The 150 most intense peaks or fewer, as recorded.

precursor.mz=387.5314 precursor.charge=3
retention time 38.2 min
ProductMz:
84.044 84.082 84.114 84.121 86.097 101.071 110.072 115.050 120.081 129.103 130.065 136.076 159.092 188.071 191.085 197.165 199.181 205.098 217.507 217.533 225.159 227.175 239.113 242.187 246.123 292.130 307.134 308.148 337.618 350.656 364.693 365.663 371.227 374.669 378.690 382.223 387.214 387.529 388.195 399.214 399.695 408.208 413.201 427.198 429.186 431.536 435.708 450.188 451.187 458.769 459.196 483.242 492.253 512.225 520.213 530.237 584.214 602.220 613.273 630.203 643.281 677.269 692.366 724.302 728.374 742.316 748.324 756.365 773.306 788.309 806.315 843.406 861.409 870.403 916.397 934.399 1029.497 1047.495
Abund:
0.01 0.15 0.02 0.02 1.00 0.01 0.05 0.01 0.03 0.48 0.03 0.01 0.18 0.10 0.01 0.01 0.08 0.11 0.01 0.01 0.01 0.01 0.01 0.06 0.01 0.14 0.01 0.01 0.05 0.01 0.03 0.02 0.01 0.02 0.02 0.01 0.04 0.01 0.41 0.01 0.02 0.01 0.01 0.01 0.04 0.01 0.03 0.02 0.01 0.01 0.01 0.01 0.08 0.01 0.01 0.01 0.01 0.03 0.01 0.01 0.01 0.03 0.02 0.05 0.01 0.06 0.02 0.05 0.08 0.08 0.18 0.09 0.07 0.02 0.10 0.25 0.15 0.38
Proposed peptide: ILKEM[Oxidation]THSW (0.99)
Elemental formula: C52H81N13O15S | Precursor error: +2.4 ppm | Intensity explained: 60% | Neutral mass: 1159.572 Da | Stretches of unproven order: none
Assigned peaks: 84.044 [imm(E-H2O)], 84.082 [imm(K-NH3)], 86.097 [imm(L/I)], 110.072 [imm(H)], 159.092 [imm(W)], 199.181 [a2], 205.098 [y1], 227.175 [b2], 239.113 [internal TH], 242.187 [internal LK], 292.130 [y2], 371.227 [internal LKE], 387.529 [parent 3+], 429.186 [y3], 459.196 [y7-NH3 2+], 512.225 [y4-H2O], 530.237 [y4], 613.273 [y5-CH4SO], 677.269 [y5], 742.316 [y6-CH4SO], 788.309 [y6-H2O], 806.315 [y6], 916.397 [y7-H2O], 934.399 [y7], 1029.497 [y8-H2O], 1047.495 [y8]

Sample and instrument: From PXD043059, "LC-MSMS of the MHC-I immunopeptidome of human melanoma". The origin of the sample is Homo sapiens. No protease step here; the peptides were measured undigested. These spectra were measured on orbitrap.